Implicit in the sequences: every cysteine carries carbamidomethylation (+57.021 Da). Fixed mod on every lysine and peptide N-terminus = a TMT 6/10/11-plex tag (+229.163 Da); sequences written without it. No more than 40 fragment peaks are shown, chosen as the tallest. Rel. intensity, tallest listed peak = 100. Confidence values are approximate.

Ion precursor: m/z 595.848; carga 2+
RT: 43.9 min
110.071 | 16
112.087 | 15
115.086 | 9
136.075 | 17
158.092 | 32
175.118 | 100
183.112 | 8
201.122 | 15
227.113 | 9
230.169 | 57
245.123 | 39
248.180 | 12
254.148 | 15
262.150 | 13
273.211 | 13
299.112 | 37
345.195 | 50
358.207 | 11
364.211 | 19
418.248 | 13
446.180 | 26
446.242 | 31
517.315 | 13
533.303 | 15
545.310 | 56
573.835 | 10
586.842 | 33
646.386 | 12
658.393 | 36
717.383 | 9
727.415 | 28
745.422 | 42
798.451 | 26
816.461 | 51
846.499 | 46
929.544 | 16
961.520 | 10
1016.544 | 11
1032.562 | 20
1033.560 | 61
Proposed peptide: DTVLSALSR (99%)
Modifications: only the fixed ones; Theoretical neutral mass: 1189.6869 Da; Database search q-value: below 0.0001; Neutral mass: 1189.681 Da
Assignments:
112.087 immonium R-17
158.092 y1-17
175.118 y1
183.112 int TV-18
201.122 int TV
230.169 tag ion
245.123 y2-17
262.150 y2
345.195 b1
358.207 y3-17
418.248 a2
446.242 b2
517.315 a3
533.303 y5
545.310 b3
586.842 parent-18^2
646.386 y6
658.393 b4
727.415 b5-18
745.422 b5
798.451 b6-18
816.461 b6
846.499 y8
929.544 b7

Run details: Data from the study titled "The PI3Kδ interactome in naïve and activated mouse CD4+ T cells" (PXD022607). Sample source (organism): Mus musculus. Conditions of this sample: material: CD4+ T cell blasts; extract: streptavidin affinity purification; mixed: p110δ-AviTag vs control pull-down, unstimulated vs TCR-stimulated. The peptides result from digestion with trypsin. The mass spectrometer used was Q Exactive Plus, with HCD as the fragmentation method.